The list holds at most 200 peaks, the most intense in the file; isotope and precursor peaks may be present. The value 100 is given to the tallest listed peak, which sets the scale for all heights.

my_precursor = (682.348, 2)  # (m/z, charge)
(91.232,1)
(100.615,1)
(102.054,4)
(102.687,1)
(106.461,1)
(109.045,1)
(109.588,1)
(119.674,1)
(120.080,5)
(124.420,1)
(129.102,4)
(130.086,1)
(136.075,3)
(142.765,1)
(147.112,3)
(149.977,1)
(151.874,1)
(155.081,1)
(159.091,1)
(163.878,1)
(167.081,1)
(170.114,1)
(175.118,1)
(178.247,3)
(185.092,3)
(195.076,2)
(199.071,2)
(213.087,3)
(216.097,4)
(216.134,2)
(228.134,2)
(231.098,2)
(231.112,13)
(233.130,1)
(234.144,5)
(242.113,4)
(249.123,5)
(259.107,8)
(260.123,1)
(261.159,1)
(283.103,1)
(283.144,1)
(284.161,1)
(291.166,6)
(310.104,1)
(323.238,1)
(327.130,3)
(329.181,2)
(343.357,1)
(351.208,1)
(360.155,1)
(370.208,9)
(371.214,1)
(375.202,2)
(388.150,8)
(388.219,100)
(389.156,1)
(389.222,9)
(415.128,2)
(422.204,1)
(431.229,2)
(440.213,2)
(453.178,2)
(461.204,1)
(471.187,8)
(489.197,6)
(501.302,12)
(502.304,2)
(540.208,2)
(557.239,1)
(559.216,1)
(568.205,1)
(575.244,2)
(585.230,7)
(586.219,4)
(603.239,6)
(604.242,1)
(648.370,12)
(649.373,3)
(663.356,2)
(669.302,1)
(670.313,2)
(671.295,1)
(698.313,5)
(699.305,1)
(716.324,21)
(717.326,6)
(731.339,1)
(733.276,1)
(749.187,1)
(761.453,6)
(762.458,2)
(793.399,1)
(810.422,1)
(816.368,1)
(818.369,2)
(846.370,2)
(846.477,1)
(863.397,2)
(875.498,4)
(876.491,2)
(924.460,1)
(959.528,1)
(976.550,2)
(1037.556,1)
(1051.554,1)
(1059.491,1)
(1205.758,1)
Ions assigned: y_1+ 147.112, y_2+ 234.144, y_3+ 291.166, y_4+ 388.219, y_5+ 501.302, y_6+ 648.370, y_7+ 761.453, y_8+ 875.498, y_9+ 976.550, b_2+ 259.107, b_3+ 388.150, b_4+ 489.197, b_5+ 603.239, b_6+ 716.324, b_7+ 863.397, y_1-H2O+ 129.102, y_1-NH3+ 130.086, y_2-H2O+ 216.134, y_4-H2O+ 370.208, b_4-H2O+ 471.187, b_5-H2O+ 585.230, b_5-NH3+ 586.219, b_6-H2O+ 698.313, b_7-NH3+ 846.370, a_2+ 231.112, a_3+ 360.155, a_4+ 461.204, a_5+ 575.244, int PG 155.081, int ET-H2O 213.087, int TN 216.097, int NL 228.134, int ET 231.098, int PGS 242.113, int LF 261.159, int TNL 329.181, int NLF 375.202, imm E 102.054, imm F 120.080, y_4-H2O+ iso1 371.214, b_3+ iso1 389.156, y_4+ iso1 389.222, y_5+ iso1 502.304, b_5+ iso1 604.242, y_6+ iso1 649.373, b_6+ iso1 717.326, y_7+ iso1 762.458
First choice: [Glu->pyro-Glu]-EFETNLFIPGSK [medium, 75%]
Measured neutral mass: 1362.681 Da

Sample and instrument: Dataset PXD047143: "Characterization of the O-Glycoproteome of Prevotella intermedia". Species sampled: Prevotella intermedia ATCC 25611 = DSM 20706. Conditions of this sample: strain: ATCC 25611. The digest was prepared with trypsin. Acquired on Orbitrap Fusion Lumos.